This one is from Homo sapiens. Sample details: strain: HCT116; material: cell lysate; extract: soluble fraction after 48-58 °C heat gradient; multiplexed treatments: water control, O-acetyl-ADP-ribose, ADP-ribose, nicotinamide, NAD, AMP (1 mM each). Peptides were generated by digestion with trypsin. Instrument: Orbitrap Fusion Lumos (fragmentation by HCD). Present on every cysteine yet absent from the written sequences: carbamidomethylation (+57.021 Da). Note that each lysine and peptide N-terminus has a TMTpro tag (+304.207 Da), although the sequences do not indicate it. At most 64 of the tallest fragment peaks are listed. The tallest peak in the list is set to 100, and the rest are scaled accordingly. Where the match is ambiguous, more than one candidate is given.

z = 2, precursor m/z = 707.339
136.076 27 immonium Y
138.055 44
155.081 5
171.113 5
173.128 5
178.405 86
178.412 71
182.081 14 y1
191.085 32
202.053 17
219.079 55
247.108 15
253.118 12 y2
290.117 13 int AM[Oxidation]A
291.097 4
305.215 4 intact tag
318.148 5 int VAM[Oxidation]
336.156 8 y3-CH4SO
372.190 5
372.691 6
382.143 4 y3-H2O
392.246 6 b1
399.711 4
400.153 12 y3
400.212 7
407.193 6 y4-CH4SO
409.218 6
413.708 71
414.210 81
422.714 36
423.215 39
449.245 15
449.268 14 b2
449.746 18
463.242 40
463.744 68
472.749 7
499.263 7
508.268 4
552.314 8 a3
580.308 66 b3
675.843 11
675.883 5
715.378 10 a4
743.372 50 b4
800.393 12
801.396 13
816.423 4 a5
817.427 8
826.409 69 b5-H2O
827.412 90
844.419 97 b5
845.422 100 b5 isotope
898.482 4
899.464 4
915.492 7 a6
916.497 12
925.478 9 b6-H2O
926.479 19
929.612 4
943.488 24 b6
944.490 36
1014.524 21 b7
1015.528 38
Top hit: SGMYTVAM[Oxidation]AY
Estimated probability: 0.99
Mods: oxidation on M8
Share of listed intensity explained: 37%
Bonds covered: 9 of 9
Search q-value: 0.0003
Organism: Homo sapiens
Neutral mass: 1412.663 Da
Cleavage: one end was not made by the enzyme
Residues the ladder does not order: none